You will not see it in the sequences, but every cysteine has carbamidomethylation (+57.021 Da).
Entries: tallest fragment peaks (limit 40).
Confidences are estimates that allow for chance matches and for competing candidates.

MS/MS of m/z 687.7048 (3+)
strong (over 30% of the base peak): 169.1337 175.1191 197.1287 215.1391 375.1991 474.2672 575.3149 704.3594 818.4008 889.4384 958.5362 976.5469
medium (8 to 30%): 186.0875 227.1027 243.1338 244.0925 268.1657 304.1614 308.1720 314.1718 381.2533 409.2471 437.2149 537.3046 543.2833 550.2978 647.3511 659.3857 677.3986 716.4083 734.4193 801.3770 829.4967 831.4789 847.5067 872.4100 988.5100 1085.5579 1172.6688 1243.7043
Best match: ELALLHGLEPVANETVAER [99%]
Elemental formula: C90H149N25O30
Calculated mass: 2060.0902 Da
Explained intensity: 96%
Bonds covered: 15 of 18
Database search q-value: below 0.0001
From protein: Uncharacterized protein (LtaPh_2719700, A0A640KKQ5)
Position in protein: 592-610
Taxon: Leishmania tarentolae
Observed mass: 2060.093 Da
Assignments: 169.1337: int PV-CO, 175.1191: y1, 186.0875: int AN, 197.1287: int PV, 215.1391: a2, 227.1027: int EP, 243.1338: b2, 244.0925: int NE, 268.1657: int PVA, 304.1614: y2, 308.1720: int LHG, 314.1718: b3, 375.1991: y3, 409.2471: b4-H2O, 437.2149: int HGLE, 474.2672: y4, 537.3046: b10++, 543.2833: y10++, 575.3149: y5, 659.3857: b6-H2O, 677.3986: b6, 704.3594: y6, 716.4083: b7-H2O, 734.4193: b7, 801.3770: y7-NH3, 818.4008: y7, 829.4967: b8-H2O, 847.5067: b8, 872.4100: y8-NH3, 889.4384: y8, 958.5362: b9-H2O, 976.5469: b9, 988.5100: y9, 1085.5579: y10, 1172.6688: b11, 1243.7043: b12

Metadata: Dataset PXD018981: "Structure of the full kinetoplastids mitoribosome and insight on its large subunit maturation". Species listed for the study: Leishmania tarentolae and Trypanosoma cruzi cruzi. Protease used: trypsin. Instrument: Q Exactive.